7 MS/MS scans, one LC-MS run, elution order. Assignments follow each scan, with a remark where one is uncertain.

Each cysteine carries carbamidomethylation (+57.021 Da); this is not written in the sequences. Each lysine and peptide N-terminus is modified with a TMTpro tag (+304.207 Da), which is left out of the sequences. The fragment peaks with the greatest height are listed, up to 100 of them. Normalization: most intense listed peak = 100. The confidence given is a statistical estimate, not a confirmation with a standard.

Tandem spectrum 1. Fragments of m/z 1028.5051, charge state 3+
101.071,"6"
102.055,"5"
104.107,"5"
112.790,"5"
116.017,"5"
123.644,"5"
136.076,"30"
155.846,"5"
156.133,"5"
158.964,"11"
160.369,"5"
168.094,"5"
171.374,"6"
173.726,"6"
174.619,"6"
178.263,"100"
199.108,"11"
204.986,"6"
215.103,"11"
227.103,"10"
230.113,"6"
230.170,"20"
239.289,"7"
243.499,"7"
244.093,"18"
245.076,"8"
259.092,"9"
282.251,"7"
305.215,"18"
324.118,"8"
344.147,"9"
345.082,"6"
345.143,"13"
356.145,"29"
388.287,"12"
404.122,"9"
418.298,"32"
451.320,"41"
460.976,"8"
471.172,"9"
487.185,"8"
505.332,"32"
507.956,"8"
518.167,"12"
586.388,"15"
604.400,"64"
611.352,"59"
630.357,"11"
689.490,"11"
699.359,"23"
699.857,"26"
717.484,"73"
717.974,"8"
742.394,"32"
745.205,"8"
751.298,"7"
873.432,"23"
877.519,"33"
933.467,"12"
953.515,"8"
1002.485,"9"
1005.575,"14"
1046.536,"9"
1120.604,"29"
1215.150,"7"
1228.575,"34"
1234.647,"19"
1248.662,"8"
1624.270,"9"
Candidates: {"LSVLCQDNYLTQDPEEMMCK at M+1": 0.99}
Peak assignments: {"imm. Q": 101.07, "imm. E": 102.06, "imm. Y": 136.08, "internal PE-CO": 199.11, "internal PE": 227.10, "internal TQ": 230.11, "internal QD": 244.09, "internal EE": 259.09, "tag ion": 305.22, "internal TQD": 345.14, "internal PEE": 356.15, "internal CQD": 404.12, "b(1)": 418.30, "y(1)": 451.32, "internal DPEE": 471.17, "internal PEEM": 487.19, "b(2)": 505.33, "internal CQDN": 518.17, "b(3)-H2O": 586.39, "b(3)": 604.40, "y(2)": 611.35, "a(4)": 689.49, "b(4)": 717.48, "y(3)": 742.39, "y(4)": 873.43, "b(5)": 877.52, "y(5)": 1002.49, "b(6)": 1005.58, "b(7)": 1120.60, "y(7)": 1228.58, "b(8)": 1234.65}

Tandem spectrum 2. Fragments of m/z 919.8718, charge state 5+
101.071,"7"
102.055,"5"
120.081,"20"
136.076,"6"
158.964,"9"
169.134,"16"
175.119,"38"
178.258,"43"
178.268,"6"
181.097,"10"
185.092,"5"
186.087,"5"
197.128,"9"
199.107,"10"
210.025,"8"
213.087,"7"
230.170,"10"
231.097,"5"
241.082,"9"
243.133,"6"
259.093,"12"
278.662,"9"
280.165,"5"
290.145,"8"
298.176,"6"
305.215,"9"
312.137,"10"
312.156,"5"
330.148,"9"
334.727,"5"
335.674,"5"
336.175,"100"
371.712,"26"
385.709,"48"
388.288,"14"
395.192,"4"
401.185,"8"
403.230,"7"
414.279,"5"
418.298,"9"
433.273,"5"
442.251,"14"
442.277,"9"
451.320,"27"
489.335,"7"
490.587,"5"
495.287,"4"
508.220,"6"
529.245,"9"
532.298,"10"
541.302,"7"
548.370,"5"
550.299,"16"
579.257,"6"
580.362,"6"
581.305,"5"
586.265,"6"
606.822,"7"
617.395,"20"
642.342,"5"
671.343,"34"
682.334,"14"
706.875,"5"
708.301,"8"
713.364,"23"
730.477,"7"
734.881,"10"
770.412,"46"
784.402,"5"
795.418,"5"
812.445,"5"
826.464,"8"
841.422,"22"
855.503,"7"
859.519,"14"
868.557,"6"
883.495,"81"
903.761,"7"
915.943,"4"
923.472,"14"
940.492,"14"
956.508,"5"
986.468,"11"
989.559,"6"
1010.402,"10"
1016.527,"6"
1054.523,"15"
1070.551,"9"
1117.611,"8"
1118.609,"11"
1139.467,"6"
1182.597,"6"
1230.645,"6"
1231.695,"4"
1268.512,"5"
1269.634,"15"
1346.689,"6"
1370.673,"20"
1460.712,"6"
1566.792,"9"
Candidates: {"HNDVIPTMAQGVTEYKESFGVDPVTSQNVQYFLDR at M+2": 0.98}
Peak assignments: {"imm. Q": 101.07, "imm. E": 102.06, "imm. F": 120.08, "imm. Y": 136.08, "internal PV-CO": 169.13, "y(1)": 175.12, "internal PT-H2O": 181.10, "internal DP-CO": 185.09, "internal QG": 186.09, "internal PV": 197.13, "internal PT": 199.11, "internal DP": 213.09, "internal TE": 231.10, "b(2)++": 278.66, "internal PVT-H2O": 280.17, "y(2)": 290.15, "internal PVT": 298.18, "tag ion": 305.22, "internal PTM-H2O": 312.14, "internal VDP": 312.16, "internal PTM": 330.15, "b(3)++": 336.18, "b(4)++": 385.71, "internal PTMA": 401.19, "y(3)": 403.23, "a(1)": 414.28, "b(5)++": 442.25, "b(1)": 442.28, "internal PTMAQ": 529.25, "b(7)++": 541.30, "y(4)": 550.30, "internal PTMAQG": 586.27, "b(8)++": 606.82, "b(9)++": 642.34, "b(3)": 671.34, "y(5)": 713.36, "b(11)++": 734.88, "b(4)": 770.41, "internal YKES": 812.45, "internal TEYK": 826.46, "y(6)": 841.42, "a(5)": 855.50, "b(5)": 883.50, "y(7)-NH3": 923.47, "y(7)": 940.49, "y(8)": 1054.52, "y(9)": 1182.60, "y(10)": 1269.63, "y(11)": 1370.67, "y(13)": 1566.79}

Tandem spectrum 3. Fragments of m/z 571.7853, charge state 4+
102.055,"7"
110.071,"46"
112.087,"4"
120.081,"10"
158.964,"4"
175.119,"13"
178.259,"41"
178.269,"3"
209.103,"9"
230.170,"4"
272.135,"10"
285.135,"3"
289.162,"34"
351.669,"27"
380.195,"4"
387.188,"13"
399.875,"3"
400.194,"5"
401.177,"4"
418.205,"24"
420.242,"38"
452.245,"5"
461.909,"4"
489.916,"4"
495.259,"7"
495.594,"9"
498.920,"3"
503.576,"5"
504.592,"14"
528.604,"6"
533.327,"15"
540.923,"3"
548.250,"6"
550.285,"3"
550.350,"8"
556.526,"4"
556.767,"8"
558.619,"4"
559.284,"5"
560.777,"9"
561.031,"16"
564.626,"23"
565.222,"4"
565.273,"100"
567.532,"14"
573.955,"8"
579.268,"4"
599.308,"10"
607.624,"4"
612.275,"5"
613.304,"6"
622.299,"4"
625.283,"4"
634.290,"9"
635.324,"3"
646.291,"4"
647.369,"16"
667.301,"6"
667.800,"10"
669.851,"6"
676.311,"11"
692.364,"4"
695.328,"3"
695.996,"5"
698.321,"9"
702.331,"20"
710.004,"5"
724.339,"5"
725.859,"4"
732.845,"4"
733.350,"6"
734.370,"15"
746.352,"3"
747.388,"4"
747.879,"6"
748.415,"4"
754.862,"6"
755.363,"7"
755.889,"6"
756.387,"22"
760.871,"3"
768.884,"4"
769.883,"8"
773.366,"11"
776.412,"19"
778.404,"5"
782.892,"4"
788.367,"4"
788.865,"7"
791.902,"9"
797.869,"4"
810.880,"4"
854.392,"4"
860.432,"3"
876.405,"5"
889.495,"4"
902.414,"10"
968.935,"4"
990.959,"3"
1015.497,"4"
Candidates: unknown

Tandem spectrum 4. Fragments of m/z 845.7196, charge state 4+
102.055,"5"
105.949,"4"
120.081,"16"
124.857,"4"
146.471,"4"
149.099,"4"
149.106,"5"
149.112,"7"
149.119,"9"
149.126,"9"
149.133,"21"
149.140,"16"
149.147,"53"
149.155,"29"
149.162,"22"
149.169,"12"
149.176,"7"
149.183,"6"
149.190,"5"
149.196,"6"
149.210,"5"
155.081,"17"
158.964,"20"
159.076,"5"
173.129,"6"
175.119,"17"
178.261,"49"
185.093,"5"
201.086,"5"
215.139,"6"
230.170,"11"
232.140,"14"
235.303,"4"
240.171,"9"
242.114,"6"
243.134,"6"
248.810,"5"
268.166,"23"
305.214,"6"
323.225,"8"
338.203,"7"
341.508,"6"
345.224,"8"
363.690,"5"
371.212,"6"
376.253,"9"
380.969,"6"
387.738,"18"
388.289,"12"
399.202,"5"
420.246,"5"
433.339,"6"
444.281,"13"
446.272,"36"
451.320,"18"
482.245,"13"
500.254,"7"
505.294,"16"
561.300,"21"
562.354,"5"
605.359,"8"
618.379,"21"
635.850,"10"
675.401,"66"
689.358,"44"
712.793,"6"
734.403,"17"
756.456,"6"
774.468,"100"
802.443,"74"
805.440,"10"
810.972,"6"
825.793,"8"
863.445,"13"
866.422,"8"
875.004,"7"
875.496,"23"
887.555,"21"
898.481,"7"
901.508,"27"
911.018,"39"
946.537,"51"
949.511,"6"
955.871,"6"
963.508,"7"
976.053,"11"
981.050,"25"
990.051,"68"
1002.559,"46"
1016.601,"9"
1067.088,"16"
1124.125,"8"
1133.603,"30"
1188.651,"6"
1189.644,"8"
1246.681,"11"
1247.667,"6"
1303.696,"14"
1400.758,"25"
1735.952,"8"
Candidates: {"AEIGVIEGDKEAASPGLMTVLQDTLGR at M+1": 0.99}
Peak assignments: {"imm. E": 102.06, "internal PG": 155.08, "internal AS": 159.08, "y(1)": 175.12, "internal SP": 185.09, "internal EA": 201.09, "internal TL": 215.14, "y(2)": 232.14, "internal SPG": 242.11, "internal EI": 243.13, "internal PGL": 268.17, "tag ion": 305.21, "y(3)": 345.22, "b(1)": 376.25, "y(4)": 446.27, "internal PGLMT": 500.25, "b(2)": 505.29, "y(5)": 561.30, "internal KE": 562.35, "internal GDK": 605.36, "b(3)": 618.38, "b(4)": 675.40, "y(6)": 689.36, "internal EGDK": 734.40, "b(5)-H2O": 756.46, "b(5)": 774.47, "y(7)": 802.44, "b(10)++": 810.97, "b(11)++": 875.50, "b(6)": 887.56, "y(8)": 901.51, "b(12)++": 911.02, "b(13)++": 946.54, "b(14)-H2O++": 981.05, "b(14)++": 990.05, "y(9)": 1002.56, "b(7)": 1016.60, "b(16)++": 1067.09, "y(10)": 1133.60, "b(9)": 1188.65, "b(9) iso1": 1189.64, "y(11)": 1246.68, "y(12)": 1303.70, "y(13)": 1400.76}

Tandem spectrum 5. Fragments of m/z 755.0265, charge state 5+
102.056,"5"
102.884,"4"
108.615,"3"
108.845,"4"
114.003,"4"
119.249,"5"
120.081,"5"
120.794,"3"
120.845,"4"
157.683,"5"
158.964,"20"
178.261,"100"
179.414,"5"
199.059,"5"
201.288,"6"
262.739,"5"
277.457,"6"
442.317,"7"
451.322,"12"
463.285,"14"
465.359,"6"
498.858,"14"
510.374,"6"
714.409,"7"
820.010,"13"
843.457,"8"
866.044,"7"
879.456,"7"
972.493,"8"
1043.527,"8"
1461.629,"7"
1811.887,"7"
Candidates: {"TGPPGEEAQVTSQFIADVVDNSQVIKK at M+1": 0.85}
Peak assignments: {"imm. E": 102.06, "imm. F": 120.08, "y(2)++": 442.32, "y(1)": 451.32, "b(2)": 463.29, "y(3)++": 498.86, "b(5)": 714.41, "y(9)++": 820.01, "b(6)": 843.46, "b(7)": 972.49, "b(8)": 1043.53}

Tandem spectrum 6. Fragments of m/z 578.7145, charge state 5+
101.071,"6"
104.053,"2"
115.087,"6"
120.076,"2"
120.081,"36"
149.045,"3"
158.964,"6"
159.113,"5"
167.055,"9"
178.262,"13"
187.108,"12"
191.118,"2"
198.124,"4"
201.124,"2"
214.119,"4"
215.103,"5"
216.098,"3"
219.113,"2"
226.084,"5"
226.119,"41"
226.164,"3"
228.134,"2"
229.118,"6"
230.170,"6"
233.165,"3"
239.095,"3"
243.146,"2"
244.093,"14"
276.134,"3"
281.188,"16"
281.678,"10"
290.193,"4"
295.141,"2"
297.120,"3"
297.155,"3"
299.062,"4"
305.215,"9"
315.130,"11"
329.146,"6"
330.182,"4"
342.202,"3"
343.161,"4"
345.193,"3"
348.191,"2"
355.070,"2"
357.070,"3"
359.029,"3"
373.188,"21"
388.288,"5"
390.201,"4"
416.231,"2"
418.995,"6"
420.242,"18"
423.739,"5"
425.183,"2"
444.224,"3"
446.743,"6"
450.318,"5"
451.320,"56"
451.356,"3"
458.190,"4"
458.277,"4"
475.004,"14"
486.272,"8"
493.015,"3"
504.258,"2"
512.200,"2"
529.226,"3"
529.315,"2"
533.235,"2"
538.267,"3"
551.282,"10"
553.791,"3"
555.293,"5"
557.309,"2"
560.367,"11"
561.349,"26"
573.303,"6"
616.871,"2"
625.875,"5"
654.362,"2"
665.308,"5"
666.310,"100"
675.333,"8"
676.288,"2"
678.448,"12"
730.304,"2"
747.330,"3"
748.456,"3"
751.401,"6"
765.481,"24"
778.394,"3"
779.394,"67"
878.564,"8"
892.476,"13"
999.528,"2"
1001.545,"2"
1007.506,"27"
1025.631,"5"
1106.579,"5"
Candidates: {"DMDLIDVNEAFAPQFLSVQK at M+1": 0.99}
Peak assignments: {"imm. Q": 101.07, "imm. M": 104.05, "imm. F": 120.08, "internal SV-CO": 159.11, "internal SV": 187.11, "internal AF-CO": 191.12, "internal PQ-CO": 198.12, "internal LS": 201.12, "internal VN": 214.12, "internal DV": 215.10, "internal NE-CO": 216.10, "internal AF": 219.11, "internal NE-H2O": 226.08, "internal PQ": 226.12, "y(1)++": 226.16, "internal VQ": 228.13, "internal DL": 229.12, "internal NE": 244.09, "internal QF": 276.13, "y(2)-NH3++": 281.68, "y(2)++": 290.19, "internal NEA-H2O": 297.12, "internal APQ": 297.16, "tag ion": 305.22, "internal NEA": 315.13, "internal DVN": 329.15, "internal FLS-H2O": 330.18, "internal DLI": 342.20, "internal VNE": 343.16, "internal FLS": 348.19, "internal PQF": 373.19, "b(1)": 420.24, "internal FAPQ": 444.22, "y(1)": 451.32, "internal DVNE": 458.19, "internal PQFL": 486.27, "b(2)": 551.28, "internal PQFLS": 573.30, "y(8)-H2O++": 616.87, "y(8)++": 625.88, "b(3)": 666.31, "y(3)": 678.45, "y(4)-NH3": 748.46, "a(4)": 751.40, "y(4)": 765.48, "b(4)": 779.39, "y(5)": 878.56, "b(5)": 892.48, "b(6)": 1007.51, "y(6)": 1025.63, "b(7)": 1106.58}

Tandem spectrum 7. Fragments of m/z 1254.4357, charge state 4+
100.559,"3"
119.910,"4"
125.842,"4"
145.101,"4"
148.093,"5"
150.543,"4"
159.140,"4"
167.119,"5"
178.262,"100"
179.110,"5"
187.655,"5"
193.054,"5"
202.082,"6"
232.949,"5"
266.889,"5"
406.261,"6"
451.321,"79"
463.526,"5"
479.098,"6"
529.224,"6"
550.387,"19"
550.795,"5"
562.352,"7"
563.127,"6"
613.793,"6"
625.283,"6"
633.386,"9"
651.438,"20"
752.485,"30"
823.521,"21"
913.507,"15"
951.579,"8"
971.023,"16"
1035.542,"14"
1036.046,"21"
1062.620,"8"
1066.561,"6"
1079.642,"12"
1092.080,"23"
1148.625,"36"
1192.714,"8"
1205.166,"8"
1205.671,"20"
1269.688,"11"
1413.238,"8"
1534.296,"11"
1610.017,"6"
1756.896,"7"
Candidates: {"TGVACSVSQAQKDELILEGN(+0.98)DIELVSNSAALIQQATTVK": 0.75, "TGVACSVSQAQKDELILEGNDIELVSNSAALIQQATTVK at M+1": 0.05, "TGVACSVSQAQKDELILEGNDIELVSN(+0.98)SAALIQQATTVK": 0.05}
Peak assignments for the leading candidate: {"internal SN": 202.08, "b(1)": 406.26, "y(1)": 451.32, "y(2)": 550.39, "b(3)": 562.35, "b(4)": 633.39, "y(3)": 651.44, "y(4)": 752.49, "y(5)": 823.52, "b(12)++": 913.51, "y(6)": 951.58, "b(13)++": 971.02, "b(14)++": 1035.54, "b(14)++ iso1": 1036.05, "y(7)-NH3": 1062.62, "b(8)": 1066.56, "y(7)": 1079.64, "b(15)++": 1092.08, "b(16)++": 1148.63, "y(8)": 1192.71, "b(17)++": 1205.17, "b(17)++ iso1": 1205.67, "b(18)++": 1269.69, "b(21)++": 1413.24, "b(23)++": 1534.30}

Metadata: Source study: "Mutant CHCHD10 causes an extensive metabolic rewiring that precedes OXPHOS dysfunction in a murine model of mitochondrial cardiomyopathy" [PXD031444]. Sample source (organism): Mus musculus. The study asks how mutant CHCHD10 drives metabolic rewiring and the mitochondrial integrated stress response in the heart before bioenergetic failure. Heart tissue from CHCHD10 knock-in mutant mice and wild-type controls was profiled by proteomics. Sample conditions: material: heart. The digest was prepared with trypsin. Fragmentation by HCD; spectra measured on Orbitrap Fusion Lumos.